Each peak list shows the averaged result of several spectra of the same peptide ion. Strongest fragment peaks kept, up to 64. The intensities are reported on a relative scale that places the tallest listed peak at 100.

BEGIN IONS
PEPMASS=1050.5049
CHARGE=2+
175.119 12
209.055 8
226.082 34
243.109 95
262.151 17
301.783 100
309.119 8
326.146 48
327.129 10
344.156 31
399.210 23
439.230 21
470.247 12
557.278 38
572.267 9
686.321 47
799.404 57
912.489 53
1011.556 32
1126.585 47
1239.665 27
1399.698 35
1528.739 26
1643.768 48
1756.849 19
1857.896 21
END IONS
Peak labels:
* 175.119 = y1
* 262.151 = y2
* 399.210 = y3
* 470.247 = y4
* 557.278 = y5
* 686.321 = y6
* 799.404 = y7
* 912.489 = y8
* 1011.556 = y9
* 1126.585 = y10
* 1239.665 = y11
* 1399.698 = y12
* 1528.739 = y13
* 1643.768 = y14
* 1756.849 = y15
* 1857.896 = y16
* 243.109 = b2
* 344.156 = b3
* 572.267 = b5
* 226.082 = b2-NH3
* 326.146 = b3-H2O
* 327.129 = b3-NH3
* 439.230 = b4-H2O
First choice: NQTLDEC(cam)LDVIIESAHSR (high, 99%)
Modifications: carbamidomethylation on C7
Backbone bonds with an ion: 16 of 17
Source protein: Magnesium and cobalt efflux protein CorC (corC, P0AE78)
Residues whose order the peaks leave open: N1-Q2

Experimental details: Source organism: Escherichia coli. Fragmented by HCD.